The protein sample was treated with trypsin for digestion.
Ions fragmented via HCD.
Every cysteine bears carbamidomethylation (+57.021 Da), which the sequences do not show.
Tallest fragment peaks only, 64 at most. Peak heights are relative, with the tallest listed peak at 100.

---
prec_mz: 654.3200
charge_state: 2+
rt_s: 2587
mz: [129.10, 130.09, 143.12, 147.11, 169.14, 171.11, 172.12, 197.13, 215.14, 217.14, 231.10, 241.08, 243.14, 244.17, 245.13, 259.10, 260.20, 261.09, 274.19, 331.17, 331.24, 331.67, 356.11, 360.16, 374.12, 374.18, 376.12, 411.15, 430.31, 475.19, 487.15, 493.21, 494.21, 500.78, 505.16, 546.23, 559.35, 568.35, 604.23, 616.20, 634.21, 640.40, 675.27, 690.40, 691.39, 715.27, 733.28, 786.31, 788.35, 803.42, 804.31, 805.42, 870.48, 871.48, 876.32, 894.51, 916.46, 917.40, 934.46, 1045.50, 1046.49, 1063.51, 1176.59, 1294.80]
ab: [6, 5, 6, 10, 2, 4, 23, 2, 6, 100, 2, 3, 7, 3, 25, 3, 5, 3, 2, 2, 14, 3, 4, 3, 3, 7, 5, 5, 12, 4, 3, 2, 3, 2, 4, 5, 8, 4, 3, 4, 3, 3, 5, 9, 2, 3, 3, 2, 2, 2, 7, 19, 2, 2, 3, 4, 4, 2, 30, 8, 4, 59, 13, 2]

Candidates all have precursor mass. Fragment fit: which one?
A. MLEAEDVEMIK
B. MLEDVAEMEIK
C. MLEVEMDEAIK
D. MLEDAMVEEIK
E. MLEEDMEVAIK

Candidate E, MLEEDMEVAIK.

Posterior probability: 99%
Ion assignments: y1 at 147.11 | y2 at 260.20 | y3 at 331.24 | y4 at 430.31 | y5 at 559.35 | y6 at 690.40 | y7 at 805.42 | y8 at 934.46 | y9 at 1063.51 | y10 at 1176.59 | b2 at 245.13 | b3 at 374.18 | y1-H2O at 129.10 | y1-NH3 at 130.09 | y8-H2O at 916.46 | y9-H2O at 1045.50 | y9-NH3 at 1046.49 | a2 at 217.14 | int. VA-CO at 143.12 | int. VA at 171.11 | int. LE-CO at 215.14 | int. EE-CO at 231.10 | int. EE-H2O at 241.08 | int. LE at 243.14 | int. EE at 259.10 | int. ME at 261.09 | int. EED-H2O at 356.11 | int. MEV at 360.16 | int. EED at 374.12 | int. EDM at 376.12 | int. DMEV at 475.19 | int. EEDM at 505.16